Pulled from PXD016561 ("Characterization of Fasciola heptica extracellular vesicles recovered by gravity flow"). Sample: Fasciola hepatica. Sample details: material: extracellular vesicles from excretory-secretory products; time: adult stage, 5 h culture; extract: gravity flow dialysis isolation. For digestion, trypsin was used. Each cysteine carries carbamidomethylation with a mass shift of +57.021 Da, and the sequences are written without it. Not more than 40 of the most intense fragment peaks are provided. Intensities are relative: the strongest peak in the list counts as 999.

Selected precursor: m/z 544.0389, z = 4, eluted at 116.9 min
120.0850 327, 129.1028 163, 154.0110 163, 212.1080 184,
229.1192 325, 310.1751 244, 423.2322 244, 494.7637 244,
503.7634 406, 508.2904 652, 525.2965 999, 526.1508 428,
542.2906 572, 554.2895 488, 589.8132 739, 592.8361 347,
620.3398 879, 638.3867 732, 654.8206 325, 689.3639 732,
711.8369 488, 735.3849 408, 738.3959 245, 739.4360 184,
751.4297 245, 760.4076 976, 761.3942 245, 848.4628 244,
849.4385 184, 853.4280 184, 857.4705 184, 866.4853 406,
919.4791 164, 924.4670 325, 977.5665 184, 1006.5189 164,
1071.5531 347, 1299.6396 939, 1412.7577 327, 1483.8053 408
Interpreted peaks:
| m/z | ion |
|---|---|
| 620.3398 | y(5) |
| 848.4628 | y(7) |
| 919.4791 | y(8) |
| 1006.5189 | y(9) |
| 503.7634 | y(9)++ |
| 554.2895 | y(10)++ |
| 589.8132 | y(11)++ |
| 711.8369 | y(13)++ |
| 525.2965 | b(5) |
| 638.3867 | b(6) |
| 866.4853 | b(8) |
| 494.7637 | y(9)-H2O++ |
ID: NPSLLLLDEATSALDTKSER
Est. probability: 0.99
Mods: none
Chemical formula: C92H157N25O35
Calculated monoisotopic mass: 2172.1274 Da
Bond coverage: 10 of 19
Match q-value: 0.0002
Source protein: ATP-binding cassette sub-family B member (D915_001064, A0A4E0RJ38)
Species: Fasciola hepatica